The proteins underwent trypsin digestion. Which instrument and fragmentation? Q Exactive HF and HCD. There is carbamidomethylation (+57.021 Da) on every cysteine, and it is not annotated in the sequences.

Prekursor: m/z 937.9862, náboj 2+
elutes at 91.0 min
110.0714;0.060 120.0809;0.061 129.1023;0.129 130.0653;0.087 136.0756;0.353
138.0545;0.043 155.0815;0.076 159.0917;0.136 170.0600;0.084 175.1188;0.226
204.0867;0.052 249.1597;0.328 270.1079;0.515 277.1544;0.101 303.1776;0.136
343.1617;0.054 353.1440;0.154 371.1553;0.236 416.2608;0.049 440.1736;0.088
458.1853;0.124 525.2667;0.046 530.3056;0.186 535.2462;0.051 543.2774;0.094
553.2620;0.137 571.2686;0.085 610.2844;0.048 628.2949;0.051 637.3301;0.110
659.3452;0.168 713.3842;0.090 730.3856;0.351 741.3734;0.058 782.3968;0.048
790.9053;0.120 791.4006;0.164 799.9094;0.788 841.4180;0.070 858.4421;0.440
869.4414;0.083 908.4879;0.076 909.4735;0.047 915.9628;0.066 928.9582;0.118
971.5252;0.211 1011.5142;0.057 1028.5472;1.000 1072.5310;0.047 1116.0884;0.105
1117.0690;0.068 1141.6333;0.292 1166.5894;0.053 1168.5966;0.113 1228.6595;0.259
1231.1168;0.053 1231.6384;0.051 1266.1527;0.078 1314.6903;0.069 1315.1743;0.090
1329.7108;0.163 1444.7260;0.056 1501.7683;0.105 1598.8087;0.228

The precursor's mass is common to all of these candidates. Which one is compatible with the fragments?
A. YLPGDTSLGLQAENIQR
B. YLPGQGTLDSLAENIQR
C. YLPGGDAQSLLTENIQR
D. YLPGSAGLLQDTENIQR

A, peptide YLPGDTSLGLQAENIQR. Matches (b and y ions) = 17 for A, 11 for B, 10 for C and 10 for D.

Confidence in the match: almost certain
Assigned peaks: 175.12 [y1]; 303.18 [y2]; 416.26 [y3]; 530.31 [y4]; 659.35 [y5]; 730.39 [y6]; 858.44 [y7]; 971.53 [y8]; 1028.55 [y9]; 1141.63 [y10]; 1228.66 [y11]; 1329.71 [y12]; 1444.73 [y13]; 1501.77 [y14]; 1598.81 [y15]; 799.91 [y15^2+]; 277.15 [b2]; 841.42 [y7-NH3]; 1011.51 [y9-NH3]; 790.91 [y15-H2O^2+]; 791.40 [y15-NH3^2+]; 249.16 [a2]; 155.08 [int PG]; 270.11 [int PGD]; 371.16 [int PGDT]; 458.19 [int PGDTS]; 571.27 [int PGDTSL]; 136.08 [imm. Y]